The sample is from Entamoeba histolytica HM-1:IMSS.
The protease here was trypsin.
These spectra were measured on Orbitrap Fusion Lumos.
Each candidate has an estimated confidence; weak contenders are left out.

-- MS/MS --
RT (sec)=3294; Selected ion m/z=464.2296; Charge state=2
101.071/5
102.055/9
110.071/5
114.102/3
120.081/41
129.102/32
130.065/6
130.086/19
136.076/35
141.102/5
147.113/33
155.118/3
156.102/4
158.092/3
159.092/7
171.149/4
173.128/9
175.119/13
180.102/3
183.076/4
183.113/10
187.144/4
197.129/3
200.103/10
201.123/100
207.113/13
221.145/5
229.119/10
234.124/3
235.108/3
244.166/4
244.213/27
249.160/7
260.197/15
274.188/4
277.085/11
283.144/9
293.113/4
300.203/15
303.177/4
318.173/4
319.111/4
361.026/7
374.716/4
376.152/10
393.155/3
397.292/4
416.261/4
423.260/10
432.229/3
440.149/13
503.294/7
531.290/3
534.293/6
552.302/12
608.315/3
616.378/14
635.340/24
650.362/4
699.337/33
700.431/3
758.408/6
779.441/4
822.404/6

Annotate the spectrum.
147.113 -> y1, 260.197 -> y2, 423.260 -> y3, 552.302 -> y4, 699.337 -> y5, 229.119 -> b2, 376.152 -> b3, 129.102 -> y1-18, 130.086 -> y1-17, 534.293 -> y4-18, 635.340 -> y5-64, 201.123 -> a2, 432.229 -> precursor-64^2, 277.085 -> int. M(+15.99)E, 293.113 -> int. EY, 440.149 -> int. M(+15.99)EY, 102.055 -> immonium E, 136.076 -> immonium Y

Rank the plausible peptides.
DLM(+15.99)EYLK, 99%

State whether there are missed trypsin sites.
It has none.